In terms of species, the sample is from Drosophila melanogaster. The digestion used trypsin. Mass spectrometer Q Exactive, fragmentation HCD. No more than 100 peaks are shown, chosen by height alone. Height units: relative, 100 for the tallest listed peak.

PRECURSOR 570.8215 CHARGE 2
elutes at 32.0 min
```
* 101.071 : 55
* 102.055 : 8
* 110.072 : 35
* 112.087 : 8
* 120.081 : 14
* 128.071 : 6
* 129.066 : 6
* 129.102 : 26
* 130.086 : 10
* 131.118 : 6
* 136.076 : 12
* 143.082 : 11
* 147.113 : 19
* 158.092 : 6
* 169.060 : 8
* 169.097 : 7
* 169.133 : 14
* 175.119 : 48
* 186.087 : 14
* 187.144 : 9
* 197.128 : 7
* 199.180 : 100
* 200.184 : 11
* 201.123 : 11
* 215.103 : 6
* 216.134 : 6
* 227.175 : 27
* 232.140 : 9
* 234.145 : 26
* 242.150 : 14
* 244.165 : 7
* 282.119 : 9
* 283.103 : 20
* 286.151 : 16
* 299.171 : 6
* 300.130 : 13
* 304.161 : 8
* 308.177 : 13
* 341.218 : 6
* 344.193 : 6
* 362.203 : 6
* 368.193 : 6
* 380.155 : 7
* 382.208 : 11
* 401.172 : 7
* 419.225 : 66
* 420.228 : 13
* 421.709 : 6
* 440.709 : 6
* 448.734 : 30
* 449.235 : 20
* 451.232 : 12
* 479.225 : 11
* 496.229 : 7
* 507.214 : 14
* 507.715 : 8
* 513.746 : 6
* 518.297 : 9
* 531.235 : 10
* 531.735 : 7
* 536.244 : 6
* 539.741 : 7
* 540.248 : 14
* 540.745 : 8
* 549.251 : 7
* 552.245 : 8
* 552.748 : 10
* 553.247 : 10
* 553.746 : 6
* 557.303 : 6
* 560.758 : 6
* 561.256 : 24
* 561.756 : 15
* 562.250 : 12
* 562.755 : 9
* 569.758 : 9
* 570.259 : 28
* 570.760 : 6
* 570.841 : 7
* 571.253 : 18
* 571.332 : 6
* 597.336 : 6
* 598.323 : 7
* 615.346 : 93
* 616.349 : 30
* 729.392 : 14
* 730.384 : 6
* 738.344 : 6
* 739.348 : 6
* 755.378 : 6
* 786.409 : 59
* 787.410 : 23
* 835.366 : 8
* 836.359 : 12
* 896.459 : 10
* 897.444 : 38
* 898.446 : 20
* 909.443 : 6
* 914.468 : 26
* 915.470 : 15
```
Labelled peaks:
101.07  Q immonium
129.10  y1-H2O
130.09  y1-NH3
147.11  y1
158.09  QG-CO internal
169.13  PV-CO internal
186.09  QG internal
197.13  PV internal
199.18  a2
200.18  a2 isotope
216.13  y2-H2O
227.18  b2
234.15  y2
242.15  LQ internal
299.17  y6-H2O²⁺
300.13  QGN internal
308.18  y6²⁺
344.19  y3-H2O
362.20  y3
368.19  GNPV internal
382.21  PVGQ internal
419.23  y4
420.23  y4 isotope
448.73  y9-H2O²⁺
449.24  y9-H2O²⁺ isotope
518.30  y5
597.34  y6-H2O
598.32  y6-NH3
615.35  y6
616.35  y6 isotope
729.39  y7
786.41  y8
787.41  y8 isotope
896.46  y9-H2O
897.44  y9-NH3
898.45  y9-NH3 isotope
914.47  y9
915.47  y9 isotope
Sequence: LLQGNPVGQSK (secure, 99%)
Mods: none
Chemical formula: C49H85N15O16
Theoretical neutral mass: 1139.6299 Da
Error: -1.2 ppm
Explained intensity: 58%
Bonds covered: 9 of 10
Neutral mass: 1139.628 Da